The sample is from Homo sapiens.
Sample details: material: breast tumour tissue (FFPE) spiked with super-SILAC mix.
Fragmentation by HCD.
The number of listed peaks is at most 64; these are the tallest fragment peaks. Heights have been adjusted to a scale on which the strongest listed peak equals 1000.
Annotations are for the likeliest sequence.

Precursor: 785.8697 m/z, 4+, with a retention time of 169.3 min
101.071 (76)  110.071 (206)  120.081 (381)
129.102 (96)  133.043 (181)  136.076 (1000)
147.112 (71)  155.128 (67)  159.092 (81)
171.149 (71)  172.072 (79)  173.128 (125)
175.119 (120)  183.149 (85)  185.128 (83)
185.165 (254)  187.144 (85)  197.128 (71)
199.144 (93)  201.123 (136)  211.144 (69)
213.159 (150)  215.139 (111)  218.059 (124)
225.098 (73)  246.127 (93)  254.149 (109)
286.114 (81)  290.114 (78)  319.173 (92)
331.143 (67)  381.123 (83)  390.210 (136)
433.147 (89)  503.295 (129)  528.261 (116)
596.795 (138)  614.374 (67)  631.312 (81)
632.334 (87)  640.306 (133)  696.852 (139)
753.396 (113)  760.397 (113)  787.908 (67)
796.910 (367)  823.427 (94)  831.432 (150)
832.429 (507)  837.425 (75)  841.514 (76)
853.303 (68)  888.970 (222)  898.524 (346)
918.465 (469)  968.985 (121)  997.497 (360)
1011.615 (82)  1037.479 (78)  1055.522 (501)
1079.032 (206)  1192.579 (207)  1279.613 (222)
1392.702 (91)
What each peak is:
m/z 175.119: y1
m/z 319.173: y3
m/z 390.210: y4
m/z 503.295: y5
m/z 632.334: y6
m/z 760.397: y7
m/z 831.432: y8
m/z 918.465: y9
m/z 1055.522: y10
m/z 528.261: y10^2+
m/z 1192.579: y11
m/z 596.795: y11^2+
m/z 1279.613: y12
m/z 640.306: y12^2+
m/z 1392.702: y13
m/z 696.852: y13^2+
m/z 753.396: y14^2+
m/z 796.910: y15^2+
m/z 832.429: y16^2+
m/z 888.970: y17^2+
m/z 968.985: y18^2+
m/z 997.497: y19^2+
m/z 1079.032: y20^2+
m/z 172.072: b2
m/z 286.114: b3
m/z 433.147: b4
m/z 787.908: y15-18^2+
m/z 823.427: y16-18^2+
m/z 173.128: internal SL-28
m/z 185.128: internal LA
m/z 201.123: internal SL
m/z 218.059: internal GC[Carbamidomethyl]
m/z 225.098: internal SH
m/z 331.143: internal GC[Carbamidomethyl]L
m/z 381.123: internal YGC[Carbamidomethyl]
m/z 101.071: immonium Q
m/z 110.071: immonium H
m/z 133.043: immonium C(cam)
m/z 136.076: immonium Y
Leading candidate: NGNM[Oxidation]YTSSLYGC[Carbamidomethyl]LASLLSHHSAQELAGSR, near certain
Formula: C131H206N40O46S2
Share of listed intensity explained: 72%
Protein: Hydroxymethylglutaryl-CoA synthase, mitochondrial (HMGCS2, P54868)
Measured neutral mass: 3139.450 Da
Stretches of unproven order: N1-G2, Y5-L9, G27-S28